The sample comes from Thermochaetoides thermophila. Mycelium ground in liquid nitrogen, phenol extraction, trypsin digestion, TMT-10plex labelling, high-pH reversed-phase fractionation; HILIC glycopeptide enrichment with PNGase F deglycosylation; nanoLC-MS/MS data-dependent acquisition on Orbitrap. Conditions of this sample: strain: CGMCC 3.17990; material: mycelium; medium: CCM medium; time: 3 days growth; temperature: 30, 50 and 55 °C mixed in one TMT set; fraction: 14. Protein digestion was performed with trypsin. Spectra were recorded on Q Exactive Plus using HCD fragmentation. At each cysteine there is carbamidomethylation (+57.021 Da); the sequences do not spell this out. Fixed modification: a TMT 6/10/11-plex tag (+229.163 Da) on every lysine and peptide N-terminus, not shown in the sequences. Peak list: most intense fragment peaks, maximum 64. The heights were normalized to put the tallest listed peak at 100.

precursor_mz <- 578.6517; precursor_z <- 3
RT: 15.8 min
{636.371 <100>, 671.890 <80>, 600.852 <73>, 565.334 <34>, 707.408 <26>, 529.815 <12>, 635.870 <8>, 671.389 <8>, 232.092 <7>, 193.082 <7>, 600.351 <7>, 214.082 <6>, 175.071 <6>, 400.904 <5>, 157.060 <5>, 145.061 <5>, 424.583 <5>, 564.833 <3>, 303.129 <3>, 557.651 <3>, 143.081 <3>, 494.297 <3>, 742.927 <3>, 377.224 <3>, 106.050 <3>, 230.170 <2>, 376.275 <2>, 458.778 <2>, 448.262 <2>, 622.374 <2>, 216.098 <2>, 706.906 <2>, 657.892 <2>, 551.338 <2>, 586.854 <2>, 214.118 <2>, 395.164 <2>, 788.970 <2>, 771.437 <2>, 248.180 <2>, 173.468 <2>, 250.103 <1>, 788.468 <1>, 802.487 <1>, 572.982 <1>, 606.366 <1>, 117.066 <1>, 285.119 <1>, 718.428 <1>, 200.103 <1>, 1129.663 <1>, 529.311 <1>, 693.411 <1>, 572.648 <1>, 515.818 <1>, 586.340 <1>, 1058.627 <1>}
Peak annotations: 106.050: y1 +S; 193.082: y2 +S; 250.103: y3 +G; 458.778: b4++; 494.297: b5++ +A; 1058.627: b6 +A; 529.815: b6++; 1129.663: b7 +A; 565.334: b7++; 600.852: b8++ +A; 636.371: b9++ +A; 671.890: b10++ +A; 707.408: b11++ +A; 742.927: b12++ +A; 771.437: b13++ +G; 175.071: y2-H2O; 232.092: y3-H2O; 303.129: y4-H2O; 572.648: prec-H2O+++; 572.982: prec-NH3+++; 117.066: int. GS-CO; 143.081: int. AA; 145.061: int. GS; 200.103: int. AAG; 214.118: int. AAA; 216.098: int. AGS; 230.170: tag ion
Call: EKAEAAAAAAAAGSS (prob. 0.99)
Formula: C67[13C]8H126N18[15N]2O26
Calculated mass: 1732.9361 Da
Intensity explained: 82%
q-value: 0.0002
Source protein: Thioredoxin domain-containing protein (CTHT_0072080, G0SFT6)
Protein positions: 119-133
Order taken from the database: E1-E4